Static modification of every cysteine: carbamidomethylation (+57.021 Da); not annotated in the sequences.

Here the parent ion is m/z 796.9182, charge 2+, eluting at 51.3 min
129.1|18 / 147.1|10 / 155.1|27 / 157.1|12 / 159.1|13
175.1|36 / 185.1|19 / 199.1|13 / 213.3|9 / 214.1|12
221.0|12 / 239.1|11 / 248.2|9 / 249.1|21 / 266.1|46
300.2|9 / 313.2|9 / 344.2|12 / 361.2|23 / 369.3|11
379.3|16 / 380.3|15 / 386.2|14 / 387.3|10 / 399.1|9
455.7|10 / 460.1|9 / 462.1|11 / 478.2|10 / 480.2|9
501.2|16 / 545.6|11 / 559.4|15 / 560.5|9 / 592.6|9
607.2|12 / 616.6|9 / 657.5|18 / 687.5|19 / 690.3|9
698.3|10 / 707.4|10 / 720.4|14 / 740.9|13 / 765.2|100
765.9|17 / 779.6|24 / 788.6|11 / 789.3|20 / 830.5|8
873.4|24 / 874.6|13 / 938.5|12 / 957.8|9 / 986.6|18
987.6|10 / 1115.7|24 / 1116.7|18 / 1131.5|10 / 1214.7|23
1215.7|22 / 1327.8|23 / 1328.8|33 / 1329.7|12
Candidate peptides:
1. HQLVEIWQANAAGR - 99%
Modified residues: none
Formula: C70H109N23O20
Theoretical neutral mass: 1591.8219 Da
Protein match: Protocatechuate 3,4-dioxygenase, beta subunit (pcaH, A0QVK0)
Position in protein: 105-118
Taxon: Mycolicibacterium smegmatis
Explained peaks:
129.1|18 (?) / 147.1|10 (?) / 155.1|27 (?) / 157.1|12 (y1-H2O) / 159.1|13 (Imm-W)
175.1|36 (y1) / 185.1|19 (?) / 199.1|13 (?) / 213.3|9 (?) / 214.1|12 (y2-H2O)
221.0|12 (?) / 239.1|11 (?) / 248.2|9 (b2-H2O) / 249.1|21 (b2-NH3) / 266.1|46 (b2)
300.2|9 (?) / 313.2|9 (?) / 344.2|12 (?) / 361.2|23 (b3-H2O) / 369.3|11 (?)
379.3|16 (b3) / 380.3|15 (?) / 386.2|14 (?) / 387.3|10 (?) / 399.1|9 (?)
455.7|10 (?) / 460.1|9 (?) / 462.1|11 (?) / 478.2|10 (b4) / 480.2|9 (?)
501.2|16 (?) / 545.6|11 (?) / 559.4|15 (y6) / 560.5|9 (?) / 592.6|9 (?)
607.2|12 (?) / 616.6|9 (?) / 657.5|18 (?) / 687.5|19 (y7) / 690.3|9 (?)
698.3|10 (?) / 707.4|10 (?) / 720.4|14 (b6) / 740.9|13 (?) / 765.2|100 (?)
765.9|17 (?) / 779.6|24 (?) / 788.6|11 (?) / 789.3|20 (?) / 830.5|8 (?)
873.4|24 (y8) / 874.6|13 (y8 isotope) / 938.5|12 (?) / 957.8|9 (?) / 986.6|18 (y9)
987.6|10 (y9 isotope) / 1115.7|24 (y10) / 1116.7|18 (y10 isotope) / 1131.5|10 (?) / 1214.7|23 (y11)
1215.7|22 (y11 isotope) / 1327.8|23 (y12) / 1328.8|33 (?) / 1329.7|12 (?)

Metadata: Organism(s): Mycolicibacterium smegmatis. Sample details: material: whole cells; medium: Middlebrook 7H9; time: mid-exponential phase (OD600 0.8); genotype: wild type. Protein cleavage by trypsin. The peptides were measured on Orbitrap Fusion. MS2 resolution: low (0.5 m/z tolerance).